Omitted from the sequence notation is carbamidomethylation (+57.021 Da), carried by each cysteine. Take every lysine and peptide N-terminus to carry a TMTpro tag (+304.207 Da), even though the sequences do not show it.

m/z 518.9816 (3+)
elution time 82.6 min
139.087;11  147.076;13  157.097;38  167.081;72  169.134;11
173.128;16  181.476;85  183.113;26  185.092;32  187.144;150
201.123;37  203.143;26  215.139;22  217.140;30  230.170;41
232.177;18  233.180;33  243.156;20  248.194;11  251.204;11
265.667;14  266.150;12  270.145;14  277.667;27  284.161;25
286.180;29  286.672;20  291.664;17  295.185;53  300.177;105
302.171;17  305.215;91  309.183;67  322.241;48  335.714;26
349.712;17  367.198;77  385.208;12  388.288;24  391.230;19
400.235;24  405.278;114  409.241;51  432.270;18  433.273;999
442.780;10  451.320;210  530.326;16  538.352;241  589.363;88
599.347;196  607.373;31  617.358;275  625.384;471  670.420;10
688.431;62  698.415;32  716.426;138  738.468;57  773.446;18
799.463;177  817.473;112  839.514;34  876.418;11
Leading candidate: QPSVTISSK
Est. probability: 0.99
Other candidates: none
PTMs: only the fixed ones
Calculated monoisotopic mass: 1553.9274 Da
Matched intensity: 79%
Bond coverage: 8 of 8
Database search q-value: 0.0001
Protein: Neurofilament medium polypeptide (Nefm, P08553)
Taxon: Mus musculus
Residues the ladder does not order: none
Fragment annotation:
139.087;11 [none]  147.076;13 [none]  157.097;38 [internal PS-28]  167.081;72 [internal PS-18]  169.134;11 [none]
173.128;16 [internal VT-28]  181.476;85 [none]  183.113;26 [internal VT-18]  185.092;32 [internal PS]  187.144;150 [internal TI-28]
201.123;37 [internal VT]  203.143;26 [none]  215.139;22 [internal TI]  217.140;30 [none]  230.170;41 [none]
232.177;18 [none]  233.180;33 [none]  243.156;20 [none]  248.194;11 [none]  251.204;11 [none]
265.667;14 [none]  266.150;12 [internal PSV-18]  270.145;14 [none]  277.667;27 [none]  284.161;25 [internal PSV]
286.180;29 [none]  286.672;20 [none]  291.664;17 [none]  295.185;53 [none]  300.177;105 [none]
302.171;17 [internal TIS]  305.215;91 [intact tag]  309.183;67 [none]  322.241;48 [none]  335.714;26 [none]
349.712;17 [none]  367.198;77 [none]  385.208;12 [internal PSVT]  388.288;24 [none]  391.230;19 [none]
400.235;24 [none]  405.278;114 [a1]  409.241;51 [none]  432.270;18 [none]  433.273;999 [b1]
442.780;10 [none]  451.320;210 [y1]  530.326;16 [b2]  538.352;241 [y2]  589.363;88 [a3]
599.347;196 [b3-18]  607.373;31 [y3-18]  617.358;275 [b3]  625.384;471 [y3]  670.420;10 [none]
688.431;62 [a4]  698.415;32 [b4-18]  716.426;138 [b4]  738.468;57 [y4]  773.446;18 [none]
799.463;177 [b5-18]  817.473;112 [b5]  839.514;34 [y5]  876.418;11 [none]

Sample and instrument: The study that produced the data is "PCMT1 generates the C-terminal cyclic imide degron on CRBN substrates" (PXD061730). Species listed for the study: Homo sapiens and Mus musculus. Proteins were subjected to digestion with trypsin. For these measurements the instrument was Orbitrap Eclipse and fragmentation was done by HCD.